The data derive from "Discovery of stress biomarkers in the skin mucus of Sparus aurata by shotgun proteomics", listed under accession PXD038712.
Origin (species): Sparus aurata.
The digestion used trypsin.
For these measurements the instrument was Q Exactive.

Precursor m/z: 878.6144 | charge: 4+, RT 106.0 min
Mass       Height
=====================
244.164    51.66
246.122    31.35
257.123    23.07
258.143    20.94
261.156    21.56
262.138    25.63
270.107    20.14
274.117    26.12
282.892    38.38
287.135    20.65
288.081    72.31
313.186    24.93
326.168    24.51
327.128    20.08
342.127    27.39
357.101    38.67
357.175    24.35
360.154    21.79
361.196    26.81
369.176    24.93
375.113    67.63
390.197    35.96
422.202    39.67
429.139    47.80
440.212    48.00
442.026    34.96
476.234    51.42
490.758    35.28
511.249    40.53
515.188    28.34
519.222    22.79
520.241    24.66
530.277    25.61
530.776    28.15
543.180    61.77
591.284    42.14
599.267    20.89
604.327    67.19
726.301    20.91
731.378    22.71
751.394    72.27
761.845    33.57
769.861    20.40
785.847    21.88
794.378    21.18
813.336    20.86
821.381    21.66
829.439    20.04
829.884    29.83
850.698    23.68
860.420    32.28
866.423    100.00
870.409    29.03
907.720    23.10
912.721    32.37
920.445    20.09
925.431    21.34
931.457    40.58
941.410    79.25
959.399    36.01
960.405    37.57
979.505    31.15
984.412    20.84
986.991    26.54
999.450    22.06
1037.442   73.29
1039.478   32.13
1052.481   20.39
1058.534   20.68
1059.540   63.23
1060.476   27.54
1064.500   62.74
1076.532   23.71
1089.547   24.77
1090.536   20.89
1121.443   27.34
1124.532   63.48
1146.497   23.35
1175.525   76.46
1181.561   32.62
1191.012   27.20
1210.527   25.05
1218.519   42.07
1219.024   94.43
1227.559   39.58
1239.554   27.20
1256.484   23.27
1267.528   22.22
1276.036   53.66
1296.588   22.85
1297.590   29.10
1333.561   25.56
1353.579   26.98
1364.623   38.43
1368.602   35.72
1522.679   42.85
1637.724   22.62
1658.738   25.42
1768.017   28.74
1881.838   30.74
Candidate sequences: {"DGDSWGSAANDGSGDTHPDFPEDSDIDFKDVDK": "confident, 99%"}
Monoisotopic mass: 3510.4244 Da
Precursor error: +1.2 ppm
Intensity explained: 39%
Cleavages seen: 18 of 32
Protein: Peptidyl-prolyl cis-trans isomerase D (PPID, A0A671VPQ7)
Protein positions: 186-218
Residues whose order the peaks leave open: D1-D3, G6-A8, A9-N10, G12-S13, G14-D15, T16-H17, P18-F20, P21-E22, S24-D25, D30-V31, D32-K33
Matched peaks:
* 262.138 = y2
* 476.234 = y4
* 604.327 = y5
* 751.394 = y6
* 866.423 = y7
* 979.505 = y8
* 1181.561 = y10
* 591.284 = y10²⁺
* 1296.588 = y11
* 1522.679 = y13
* 761.845 = y13²⁺
* 1881.838 = y16
* 941.410 = y16²⁺
* 1060.476 = y18²⁺
* 1146.497 = y20²⁺
* 1218.519 = y22²⁺
* 1276.036 = y23²⁺
* 912.721 = y25³⁺
* 984.412 = y28³⁺
* 288.081 = b3
* 375.113 = b4
* 1076.532 = y9-H2O
* 1267.528 = y23-NH3²⁺
* 357.101 = b4-H2O
* 543.180 = b5-H2O
* 257.123 = internal-AAN
* 287.135 = internal-GSAA
* 342.127 = internal-PED
* 360.154 = internal-PDF
* 1219.024 = y22²⁺ iso1
* 1297.590 = y11 iso1